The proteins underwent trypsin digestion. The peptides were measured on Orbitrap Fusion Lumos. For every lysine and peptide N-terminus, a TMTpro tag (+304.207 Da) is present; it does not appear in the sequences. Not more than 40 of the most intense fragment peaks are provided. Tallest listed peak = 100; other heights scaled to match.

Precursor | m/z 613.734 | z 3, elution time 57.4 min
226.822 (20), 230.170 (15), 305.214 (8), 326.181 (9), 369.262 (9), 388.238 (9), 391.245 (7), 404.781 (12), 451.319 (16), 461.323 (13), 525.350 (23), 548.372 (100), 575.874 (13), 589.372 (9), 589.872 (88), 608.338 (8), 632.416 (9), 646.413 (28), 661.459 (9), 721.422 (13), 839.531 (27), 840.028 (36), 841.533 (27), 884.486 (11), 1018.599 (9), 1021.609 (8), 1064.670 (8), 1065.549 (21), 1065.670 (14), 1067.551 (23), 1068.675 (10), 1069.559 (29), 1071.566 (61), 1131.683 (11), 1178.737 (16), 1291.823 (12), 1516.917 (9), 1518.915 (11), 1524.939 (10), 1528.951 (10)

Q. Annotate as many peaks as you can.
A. 451.319 [y(1)], 548.372 [y(2)], 661.459 [y(3)], 369.262 [b(1) 2+], 404.781 [b(2) 2+], 461.323 [b(3) 2+], 525.350 [b(4) 2+], 1178.737 [b(5)], 589.872 [b(5) 2+], 1291.823 [b(6)], 646.413 [b(6) 2+], 305.214 [cleaved tag]

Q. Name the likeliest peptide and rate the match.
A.
  KALQEIPK, very high

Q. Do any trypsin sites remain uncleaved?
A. Uncut after K1; total 1.

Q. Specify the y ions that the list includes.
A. y1, y2 and y3.